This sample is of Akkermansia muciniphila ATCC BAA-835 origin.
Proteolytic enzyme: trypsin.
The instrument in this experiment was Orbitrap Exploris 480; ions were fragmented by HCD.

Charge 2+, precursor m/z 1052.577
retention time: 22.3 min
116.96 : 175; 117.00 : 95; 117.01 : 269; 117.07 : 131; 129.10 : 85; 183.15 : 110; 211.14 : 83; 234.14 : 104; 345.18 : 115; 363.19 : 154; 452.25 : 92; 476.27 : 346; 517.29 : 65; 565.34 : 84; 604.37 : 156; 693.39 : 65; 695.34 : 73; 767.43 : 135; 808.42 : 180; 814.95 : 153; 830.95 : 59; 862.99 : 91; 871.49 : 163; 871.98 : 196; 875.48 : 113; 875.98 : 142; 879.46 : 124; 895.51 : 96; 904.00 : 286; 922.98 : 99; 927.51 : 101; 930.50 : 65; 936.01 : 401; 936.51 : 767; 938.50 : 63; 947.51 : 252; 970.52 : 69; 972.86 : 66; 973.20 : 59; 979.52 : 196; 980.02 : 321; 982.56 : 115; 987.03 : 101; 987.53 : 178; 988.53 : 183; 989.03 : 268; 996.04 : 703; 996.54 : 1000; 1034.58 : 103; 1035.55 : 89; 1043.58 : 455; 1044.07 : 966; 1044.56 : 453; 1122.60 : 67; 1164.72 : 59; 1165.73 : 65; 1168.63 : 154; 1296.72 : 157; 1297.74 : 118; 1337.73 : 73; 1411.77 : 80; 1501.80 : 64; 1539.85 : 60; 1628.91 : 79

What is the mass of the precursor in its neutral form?
Evaluating 2 × (m/z − 1.00728) gives 2103.139 Da.

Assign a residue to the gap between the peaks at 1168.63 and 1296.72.
The peaks are 128.09 apart, matching lysine (K) with residue mass 128.09.

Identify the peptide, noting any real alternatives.
1. IPSGPIQDKWSKYKLESK (99%)

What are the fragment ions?
996.54 (y17²⁺ iso1); 1044.07 (p-NH3²⁺); 936.51 (b9); 996.04 (y17²⁺); 1043.58 (p-H2O²⁺); 936.01 (b16²⁺); 476.27 (y4); 980.02 (b17²⁺ iso1); 904.00 (y15²⁺); 947.51 (y16²⁺); 871.98 (b15²⁺ iso1); 979.52 (b17²⁺); 808.42 (b8); 987.53 (y17-NH3²⁺); 871.49 (b15²⁺); 1296.72 (y10); 604.37 (y5); 363.19 (y3); 1168.63 (y9); 814.95 (b14²⁺); 875.98 (y14²⁺ iso1); 767.43 (y6); 982.56 (y8); 345.18 (y3-H2O); 875.48 (y14²⁺); 183.15 (a2); 234.14 (y2); 987.03 (y17-H2O²⁺); 927.51 (b16-NH3²⁺); 452.25 (b5); 129.10 (y1-H2O); 565.34 (b6); 211.14 (b2); 1411.77 (y11); 1337.73 (b12); 970.52 (b17-H2O²⁺); 1122.60 (b10); 693.39 (b7); 938.50 (y16-H2O²⁺)

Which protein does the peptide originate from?
succinate dehydrogenase (Amuc_0985, B2UQS9), residues 15 to 32.

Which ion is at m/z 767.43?
For m/z 767.43, the assignment is y6: the last 6 residues (YKLESK), charge 1+.

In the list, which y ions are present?
y2, y3, y4, y5, y6, y8, y9, y10, y11, y14, y15, y16 and y17.